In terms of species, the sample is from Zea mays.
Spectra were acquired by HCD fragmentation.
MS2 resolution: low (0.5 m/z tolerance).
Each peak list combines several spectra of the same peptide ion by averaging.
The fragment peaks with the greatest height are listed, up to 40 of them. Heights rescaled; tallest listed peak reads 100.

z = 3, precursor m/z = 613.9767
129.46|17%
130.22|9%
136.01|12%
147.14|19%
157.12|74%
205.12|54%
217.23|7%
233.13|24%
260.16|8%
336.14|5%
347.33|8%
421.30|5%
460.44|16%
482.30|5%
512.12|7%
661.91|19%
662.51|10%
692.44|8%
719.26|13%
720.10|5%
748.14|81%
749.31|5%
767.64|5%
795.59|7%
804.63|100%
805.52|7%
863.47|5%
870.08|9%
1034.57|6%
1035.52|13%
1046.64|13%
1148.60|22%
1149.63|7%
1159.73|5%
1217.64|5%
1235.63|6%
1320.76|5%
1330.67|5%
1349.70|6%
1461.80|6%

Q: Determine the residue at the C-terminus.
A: Lysine (K).

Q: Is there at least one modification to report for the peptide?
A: Modifications to report: none.

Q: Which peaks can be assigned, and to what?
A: 804.63 = y14++, 748.14 = y13++, 205.12 = a2, 233.13 = b2, 661.91 = y11++, 147.14 = y1, 460.44 = y4, 1046.64 = y9, 719.26 = y12++, 136.01 = imm. Y, 870.08 = y15++, 260.16 = y2, 347.33 = y3, 795.59 = y14-H2O++, 1159.73 = y10

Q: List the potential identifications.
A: TMIGDYLGEREDLSLK
P(correct): 99%

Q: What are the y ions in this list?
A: y1, y2, y3, y4, y9, y10, y11, y12, y13, y14 and y15.

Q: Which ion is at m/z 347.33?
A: The ion y3 accounts for m/z 347.33: the last 3 residues (SLK), charge 1+.